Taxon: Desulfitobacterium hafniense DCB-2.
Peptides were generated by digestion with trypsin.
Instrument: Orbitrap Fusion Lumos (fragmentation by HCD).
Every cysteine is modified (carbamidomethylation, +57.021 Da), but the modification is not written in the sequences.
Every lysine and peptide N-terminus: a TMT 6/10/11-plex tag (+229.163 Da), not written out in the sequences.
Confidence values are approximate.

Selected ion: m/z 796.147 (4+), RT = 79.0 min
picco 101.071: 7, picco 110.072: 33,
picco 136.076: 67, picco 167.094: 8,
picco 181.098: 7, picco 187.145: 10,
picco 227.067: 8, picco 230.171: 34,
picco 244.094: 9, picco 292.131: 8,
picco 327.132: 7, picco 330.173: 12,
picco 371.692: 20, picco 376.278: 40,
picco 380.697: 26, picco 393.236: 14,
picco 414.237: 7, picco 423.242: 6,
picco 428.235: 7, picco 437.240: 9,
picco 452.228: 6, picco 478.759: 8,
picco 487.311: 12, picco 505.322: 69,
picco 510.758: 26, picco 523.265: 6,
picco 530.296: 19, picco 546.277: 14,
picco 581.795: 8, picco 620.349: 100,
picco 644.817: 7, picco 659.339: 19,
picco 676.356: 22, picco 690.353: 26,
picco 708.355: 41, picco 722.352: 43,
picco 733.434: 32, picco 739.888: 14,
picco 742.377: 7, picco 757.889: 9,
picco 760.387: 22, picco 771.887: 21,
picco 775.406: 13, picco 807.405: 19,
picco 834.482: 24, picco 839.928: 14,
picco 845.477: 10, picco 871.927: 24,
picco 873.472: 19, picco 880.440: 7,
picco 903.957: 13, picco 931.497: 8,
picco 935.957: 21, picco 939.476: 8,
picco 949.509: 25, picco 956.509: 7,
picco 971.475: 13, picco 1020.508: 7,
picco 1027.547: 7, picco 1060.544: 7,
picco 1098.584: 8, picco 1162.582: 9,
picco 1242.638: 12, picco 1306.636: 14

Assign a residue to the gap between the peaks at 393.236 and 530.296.
Delta = 137.060; match: histidine (H) (residue mass 137.059).

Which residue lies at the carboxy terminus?
Lysine (K).

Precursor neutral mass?
In daltons, 3180.559, from (m/z − 1.00728) × 4.

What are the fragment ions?
376.278 y1 +K
505.322 y2 +E
620.349 y3 +D
733.434 y4 +L
834.482 y5 +T
949.509 y6 +D
393.236 b1 +Y
530.296 b2 +H
659.339 b3 +E
330.173 b3^2+
760.387 b4 +T
380.697 b4^2+
873.472 b5 +I
437.240 b5^2+
1020.508 b6 +M[Oxidation]
510.758 b6^2+
546.277 b7^2+ +A
1162.582 b8 +A
581.795 b8^2+
1306.636 b10 +SG
722.352 b11^2+ +H
771.887 b12^2+ +V
807.405 b13^2+ +A
871.927 b14^2+ +E
935.957 b15^2+ +Q
971.475 b16^2+ +A
487.311 y2-H2O
931.497 y6-H2O
1060.544 y7-NH3
742.377 b4-H2O
371.692 b4-H2O^2+
428.235 b5-H2O^2+
956.509 b6-CH4SO
1027.547 b7-CH4SO
1098.584 b8-CH4SO
1242.638 b10-CH4SO
644.817 b10-H2O^2+
845.477 a5
244.094 internal-QD
292.131 internal-YQ
101.071 Imm-Q
110.072 Imm-H
136.076 Imm-Y
230.171 whole tag

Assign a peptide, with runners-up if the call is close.
YHETIM[Oxidation]AASGHVAEQAYQDTLDEK (0.99)